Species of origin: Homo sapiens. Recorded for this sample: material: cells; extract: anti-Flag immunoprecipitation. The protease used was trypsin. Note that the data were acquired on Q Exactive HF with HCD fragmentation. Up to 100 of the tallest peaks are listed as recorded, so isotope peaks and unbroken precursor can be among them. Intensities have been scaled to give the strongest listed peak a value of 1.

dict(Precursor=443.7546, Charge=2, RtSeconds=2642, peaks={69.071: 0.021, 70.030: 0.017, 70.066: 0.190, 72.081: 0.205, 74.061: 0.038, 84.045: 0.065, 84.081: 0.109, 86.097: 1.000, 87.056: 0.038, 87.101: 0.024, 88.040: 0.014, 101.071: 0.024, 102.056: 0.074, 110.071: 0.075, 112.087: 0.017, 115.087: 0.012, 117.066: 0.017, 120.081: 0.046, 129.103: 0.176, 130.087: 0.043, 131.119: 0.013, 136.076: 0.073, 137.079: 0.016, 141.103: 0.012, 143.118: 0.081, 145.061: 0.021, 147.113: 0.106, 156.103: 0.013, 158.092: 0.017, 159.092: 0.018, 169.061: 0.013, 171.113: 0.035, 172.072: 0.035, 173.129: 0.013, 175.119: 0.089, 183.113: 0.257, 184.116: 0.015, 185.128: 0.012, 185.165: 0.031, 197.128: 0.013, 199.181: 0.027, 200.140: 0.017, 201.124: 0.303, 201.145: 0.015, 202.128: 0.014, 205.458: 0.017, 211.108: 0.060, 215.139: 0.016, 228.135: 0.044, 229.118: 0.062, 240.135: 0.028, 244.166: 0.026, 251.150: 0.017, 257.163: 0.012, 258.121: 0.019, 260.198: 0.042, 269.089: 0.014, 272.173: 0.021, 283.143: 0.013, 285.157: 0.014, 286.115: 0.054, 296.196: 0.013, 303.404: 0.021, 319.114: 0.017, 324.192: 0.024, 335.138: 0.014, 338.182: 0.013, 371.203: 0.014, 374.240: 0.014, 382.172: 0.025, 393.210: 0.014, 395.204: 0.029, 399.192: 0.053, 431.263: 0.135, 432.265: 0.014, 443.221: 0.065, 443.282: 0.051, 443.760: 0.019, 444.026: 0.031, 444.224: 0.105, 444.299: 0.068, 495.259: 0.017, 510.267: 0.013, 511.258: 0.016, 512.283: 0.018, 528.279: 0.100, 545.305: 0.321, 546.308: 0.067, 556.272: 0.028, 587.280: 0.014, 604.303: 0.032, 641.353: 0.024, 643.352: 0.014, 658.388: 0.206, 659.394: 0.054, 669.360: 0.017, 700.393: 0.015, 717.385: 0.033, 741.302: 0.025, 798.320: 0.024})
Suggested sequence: EVINGNIK
Confidence: 99%
PTMs: none | Mass error: +3.0 ppm | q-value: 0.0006 | From protein: Eukaryotic translation initiation factor 3 subunit G (EIF3G, O75821) | Position in protein: 58-65 | Protein's organism: Homo sapiens | Measured neutral mass: 885.495 Da | Order taken from the database: E1-V2
What each peak is:
| m/z | ion |
|---|---|
| 72.08 | immonium V |
| 84.05 | immonium E-H2O |
| 84.08 | immonium K-NH3 |
| 86.10 | immonium L/I |
| 87.06 | immonium N |
| 87.10 | immonium L/I isotope |
| 102.06 | a1 |
| 129.10 | y1-H2O |
| 130.09 | y1-NH3 |
| 147.11 | y1 |
| 172.07 | NG internal |
| 200.14 | IN-CO internal |
| 201.12 | a2 |
| 202.13 | a2 isotope |
| 211.11 | b2-H2O |
| 228.14 | IN internal |
| 229.12 | b2 |
| 260.20 | y2 |
| 285.16 | ING internal |
| 286.12 | NGN internal |
| 324.19 | b3-H2O |
| 374.24 | y3 |
| 431.26 | y4 |
| 432.27 | y4 isotope |
| 495.26 | b5-H2O |
| 528.28 | y5-NH3 |
| 545.31 | y5 |
| 546.31 | y5 isotope |
| 658.39 | y6 |
| 659.39 | y6 isotope |